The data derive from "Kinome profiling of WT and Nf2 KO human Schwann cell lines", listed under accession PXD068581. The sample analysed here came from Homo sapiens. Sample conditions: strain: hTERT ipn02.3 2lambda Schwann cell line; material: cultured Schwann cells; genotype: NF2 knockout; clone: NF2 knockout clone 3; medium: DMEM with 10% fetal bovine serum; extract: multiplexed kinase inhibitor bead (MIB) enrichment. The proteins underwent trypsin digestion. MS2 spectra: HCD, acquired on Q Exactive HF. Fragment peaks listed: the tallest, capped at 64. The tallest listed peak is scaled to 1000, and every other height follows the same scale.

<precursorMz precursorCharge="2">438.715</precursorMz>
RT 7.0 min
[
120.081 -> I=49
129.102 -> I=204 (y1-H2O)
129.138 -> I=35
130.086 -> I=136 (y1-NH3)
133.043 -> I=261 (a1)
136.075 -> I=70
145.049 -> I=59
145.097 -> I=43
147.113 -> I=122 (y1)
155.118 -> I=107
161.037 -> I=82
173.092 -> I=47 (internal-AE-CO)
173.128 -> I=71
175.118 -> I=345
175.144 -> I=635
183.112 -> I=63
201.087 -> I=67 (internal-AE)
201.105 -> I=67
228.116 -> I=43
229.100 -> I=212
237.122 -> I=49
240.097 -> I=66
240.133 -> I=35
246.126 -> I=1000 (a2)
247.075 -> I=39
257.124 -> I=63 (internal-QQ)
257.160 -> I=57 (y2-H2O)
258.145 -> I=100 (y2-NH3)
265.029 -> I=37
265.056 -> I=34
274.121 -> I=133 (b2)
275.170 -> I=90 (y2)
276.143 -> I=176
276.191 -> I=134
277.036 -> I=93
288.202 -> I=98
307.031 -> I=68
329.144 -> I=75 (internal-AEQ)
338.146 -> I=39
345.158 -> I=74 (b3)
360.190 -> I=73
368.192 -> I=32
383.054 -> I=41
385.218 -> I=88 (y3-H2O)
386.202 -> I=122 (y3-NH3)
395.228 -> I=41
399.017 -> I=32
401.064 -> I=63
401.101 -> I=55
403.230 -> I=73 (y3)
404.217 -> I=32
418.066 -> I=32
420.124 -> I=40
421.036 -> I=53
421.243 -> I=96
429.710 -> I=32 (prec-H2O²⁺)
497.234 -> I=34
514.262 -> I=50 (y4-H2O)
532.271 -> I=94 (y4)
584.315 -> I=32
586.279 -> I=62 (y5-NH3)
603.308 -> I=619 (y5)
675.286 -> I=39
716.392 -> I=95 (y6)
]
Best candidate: C[+57.0215]LAEQQK - 0.99
Modifications: carbamidomethylation on C1; Intensity explained: 52%; Organism: Homo sapiens; Precursor neutral mass: 875.415 Da; Order taken from the database: none